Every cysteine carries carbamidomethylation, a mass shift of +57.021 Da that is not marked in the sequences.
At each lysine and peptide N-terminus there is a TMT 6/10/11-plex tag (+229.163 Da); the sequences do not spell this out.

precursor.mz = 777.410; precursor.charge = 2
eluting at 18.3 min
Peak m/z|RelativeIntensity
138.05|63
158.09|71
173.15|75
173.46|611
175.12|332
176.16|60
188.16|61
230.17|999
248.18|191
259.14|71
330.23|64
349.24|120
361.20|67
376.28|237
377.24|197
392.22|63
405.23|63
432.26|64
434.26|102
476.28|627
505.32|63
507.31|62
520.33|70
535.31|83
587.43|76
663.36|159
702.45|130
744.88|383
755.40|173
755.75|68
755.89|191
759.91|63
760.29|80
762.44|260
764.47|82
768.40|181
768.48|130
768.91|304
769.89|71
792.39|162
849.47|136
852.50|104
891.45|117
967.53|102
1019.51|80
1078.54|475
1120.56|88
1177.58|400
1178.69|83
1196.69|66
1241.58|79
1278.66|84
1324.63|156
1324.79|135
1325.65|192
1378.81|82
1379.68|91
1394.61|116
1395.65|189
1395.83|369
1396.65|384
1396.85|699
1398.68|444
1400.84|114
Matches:
1. FGTQVSGGDTVTR: 99%
Modified residues: only the fixed ones | Theoretical neutral mass: 1552.8048 Da | Cleavages seen: 9 of 12 | Protein: Deleted in lung and esophageal cancer protein 1 (DLEC1, Q9Y238) | Taxon: Homo sapiens | Observed mass: 1552.805 Da
Peak identities:
ion	m/z
y_1-NH3	158.09
y_1	175.12
tag ion	230.17
y_2-NH3	259.14
a_1	349.24
b_1	377.24
b_2	434.26
y_4	476.28
a_3	507.31
b_3	535.31
b_4	663.36
b_5	762.44
parent-H2O(2+)	768.40
parent-H2O(2+) 13C	768.91
y_8	792.39
b_6	849.47
y_9	891.45
y_10	1019.51
b_9	1078.54
y_11	1120.56
y_12	1177.58
b_11	1278.66

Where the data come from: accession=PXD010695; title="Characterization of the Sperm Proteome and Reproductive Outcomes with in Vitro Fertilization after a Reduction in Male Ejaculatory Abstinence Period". Origin (species): Homo sapiens. Experimental condition: material: sperm from semen; clinical group: normal. Protease used: trypsin. Peptides were fragmented with HCD and the spectra were recorded on Orbitrap Fusion.